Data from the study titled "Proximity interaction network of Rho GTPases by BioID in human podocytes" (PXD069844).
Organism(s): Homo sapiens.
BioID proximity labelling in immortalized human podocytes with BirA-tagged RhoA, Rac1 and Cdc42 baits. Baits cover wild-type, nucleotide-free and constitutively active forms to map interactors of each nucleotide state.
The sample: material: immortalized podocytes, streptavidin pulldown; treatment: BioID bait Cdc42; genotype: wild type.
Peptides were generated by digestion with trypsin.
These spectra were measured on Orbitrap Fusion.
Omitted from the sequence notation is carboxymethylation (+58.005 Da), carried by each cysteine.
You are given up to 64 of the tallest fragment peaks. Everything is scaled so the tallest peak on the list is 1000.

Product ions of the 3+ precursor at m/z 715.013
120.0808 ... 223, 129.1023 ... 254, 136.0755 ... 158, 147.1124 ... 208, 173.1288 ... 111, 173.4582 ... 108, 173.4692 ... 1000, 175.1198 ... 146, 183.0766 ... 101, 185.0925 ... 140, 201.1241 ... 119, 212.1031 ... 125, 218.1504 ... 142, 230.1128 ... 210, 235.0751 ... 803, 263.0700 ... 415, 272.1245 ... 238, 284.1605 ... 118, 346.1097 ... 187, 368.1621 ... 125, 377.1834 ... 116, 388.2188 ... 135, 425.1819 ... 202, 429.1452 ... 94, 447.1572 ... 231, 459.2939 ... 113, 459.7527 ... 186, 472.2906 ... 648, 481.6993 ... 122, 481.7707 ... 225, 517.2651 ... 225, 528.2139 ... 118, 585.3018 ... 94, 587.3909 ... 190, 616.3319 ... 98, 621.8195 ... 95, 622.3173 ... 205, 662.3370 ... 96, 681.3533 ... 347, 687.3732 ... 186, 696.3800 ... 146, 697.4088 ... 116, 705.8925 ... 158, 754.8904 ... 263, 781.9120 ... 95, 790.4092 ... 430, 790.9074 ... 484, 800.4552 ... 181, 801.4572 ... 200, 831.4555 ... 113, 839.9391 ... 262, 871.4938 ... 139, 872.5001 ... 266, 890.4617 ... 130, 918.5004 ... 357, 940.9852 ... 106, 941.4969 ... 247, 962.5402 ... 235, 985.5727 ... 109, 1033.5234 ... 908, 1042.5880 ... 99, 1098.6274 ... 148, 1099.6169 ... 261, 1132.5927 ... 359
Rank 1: TCTTVAFTQVN(+0.98)SEDKGALAK
Confidence in the match: secure
Mods: deamidation on N11
Calculated mass: 2142.0151 Da
Bond coverage: 14 of 19
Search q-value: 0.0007
Protein match: Large ribosomal subunit protein eL8 (RPL7A, P62424)
Position in protein: 198-217
Organism: Homo sapiens
Precursor neutral mass: 2142.017 Da
Order not shown by the fragments: T1-C2, T8-Q9, E13-D14, G16-L18
Assigned peaks:
m/z 120.0808: imm. F
m/z 129.1023: y1-H2O
m/z 147.1124: y1
m/z 201.1241: y2-NH3
m/z 212.1031: int. TQ-H2O
m/z 218.1504: y2
m/z 230.1128: int. TQ
m/z 235.0751: a2
m/z 263.0700: b2
m/z 346.1097: b3-H2O
m/z 377.1834: int. FTQ
m/z 447.1572: b4-H2O
m/z 459.2939: y5
m/z 459.7527: y9++
m/z 517.2651: y10++
m/z 587.3909: y6
m/z 621.8195: y12-H2O++
m/z 622.3173: y12-NH3++
m/z 681.3533: y13++
m/z 754.8904: y14++
m/z 790.4092: y15++
m/z 790.9074: y15++ isotope
m/z 831.4555: y8
m/z 839.9391: y16++
m/z 890.4617: y17++
m/z 918.5004: y9
m/z 940.9852: y18++
m/z 1033.5234: y10
m/z 1132.5927: y11